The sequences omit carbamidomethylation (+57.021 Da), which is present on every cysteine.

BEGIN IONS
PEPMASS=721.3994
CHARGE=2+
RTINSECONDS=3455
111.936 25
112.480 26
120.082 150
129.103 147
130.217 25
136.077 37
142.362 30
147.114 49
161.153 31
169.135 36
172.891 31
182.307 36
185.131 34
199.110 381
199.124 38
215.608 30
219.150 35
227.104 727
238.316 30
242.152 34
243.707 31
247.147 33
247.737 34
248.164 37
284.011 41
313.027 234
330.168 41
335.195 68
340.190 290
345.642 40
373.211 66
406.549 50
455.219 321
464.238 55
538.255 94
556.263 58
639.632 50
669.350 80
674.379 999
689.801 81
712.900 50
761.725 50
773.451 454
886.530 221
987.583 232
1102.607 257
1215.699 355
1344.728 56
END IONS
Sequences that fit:
  PELDTIVPLESTK: 0.99
Formula: C64H108N14O23; Bonds covered: 11 of 12; Protein match: Propionyl-CoA carboxylase beta chain, mitochondrial (PCCB, P05166); Taxon: Homo sapiens; Precursor neutral mass: 1440.784 Da
Ions assigned: 129.10 y1-H2O, 147.11 y1, 199.11 a2, 227.10 b2, 248.16 y2, 330.17 internal LDT, 335.20 y3, 340.19 b3, 455.22 b4, 464.24 y4, 538.26 b5-H2O, 556.26 b5, 669.35 b6, 674.38 y6, 773.45 y7, 886.53 y8, 987.58 y9, 1102.61 y10, 1215.70 y11, 1344.73 y12

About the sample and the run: In terms of species, the sample is from Homo sapiens. Fragmentation mode: HCD.